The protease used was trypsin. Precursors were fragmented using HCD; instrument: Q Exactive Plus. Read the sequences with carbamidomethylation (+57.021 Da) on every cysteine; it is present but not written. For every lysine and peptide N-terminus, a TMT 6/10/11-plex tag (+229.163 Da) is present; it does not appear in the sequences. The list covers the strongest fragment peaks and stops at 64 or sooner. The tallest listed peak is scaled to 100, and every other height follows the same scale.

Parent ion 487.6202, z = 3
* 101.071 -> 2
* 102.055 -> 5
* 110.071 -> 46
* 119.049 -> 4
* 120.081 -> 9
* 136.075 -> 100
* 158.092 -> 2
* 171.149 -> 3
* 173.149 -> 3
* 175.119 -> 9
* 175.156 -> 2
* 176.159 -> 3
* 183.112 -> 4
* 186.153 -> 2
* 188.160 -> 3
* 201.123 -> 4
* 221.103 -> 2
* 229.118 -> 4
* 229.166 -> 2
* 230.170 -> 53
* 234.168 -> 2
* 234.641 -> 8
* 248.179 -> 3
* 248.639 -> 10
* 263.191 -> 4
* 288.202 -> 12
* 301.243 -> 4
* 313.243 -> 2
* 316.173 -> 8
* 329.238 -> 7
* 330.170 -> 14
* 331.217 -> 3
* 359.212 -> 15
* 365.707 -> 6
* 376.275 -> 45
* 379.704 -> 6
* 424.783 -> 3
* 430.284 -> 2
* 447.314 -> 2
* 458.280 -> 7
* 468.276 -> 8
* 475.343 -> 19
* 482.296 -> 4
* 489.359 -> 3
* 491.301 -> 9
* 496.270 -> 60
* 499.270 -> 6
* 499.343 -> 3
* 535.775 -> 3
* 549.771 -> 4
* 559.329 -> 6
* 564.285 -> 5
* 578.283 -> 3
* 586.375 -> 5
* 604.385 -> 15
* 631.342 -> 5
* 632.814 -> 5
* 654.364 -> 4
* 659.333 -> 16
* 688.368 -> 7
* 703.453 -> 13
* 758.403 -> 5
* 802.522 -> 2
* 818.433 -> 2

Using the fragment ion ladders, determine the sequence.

The neutral mass is 1459.839 Da for the 3+ precursor at m/z 487.6202.

With water plus a proton (19.018) as the starting point, the y ladder from the C-terminus reads:
y1 376.275: +357.257 = K(+229.16)
y2 475.343: +99.068 = V
y3 604.385: +129.042 = E
y4 703.453: +99.068 = V
y5 802.522: +99.069 = V
Between the last y ion and the whole peptide (MH+): 658.32 = a gap, left open

From a start of one proton (1.007), the b ions read from the N-terminal end:
b1 359.212: +358.205 = E with the terminal +229.16
b2 496.270: +137.058 = H
b3 659.333: +163.063 = Y
b4 758.403: +99.070 = V

The match is the peptide EHYVVEVK. Its calculated mass is 1459.844 Da.

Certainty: 99%
Fragment assignments: immonium Y = 136.075 | b2 = 496.270 | intact tag = 230.170 | immonium H = 110.071 | y1 = 376.275 | y2 = 475.343 | b3 = 659.333 | b1 = 359.212 | y3 = 604.385 | b3++ = 330.170 | y4 = 703.453 | b2++ = 248.639 | a2 = 468.276 | b4++ = 379.704 | immonium E = 102.055 | a3 = 631.342 | b4 = 758.403 | y3-H2O = 586.375 | internal VE-CO = 201.123 | internal VE = 229.118 | a1 = 331.217 | y5 = 802.522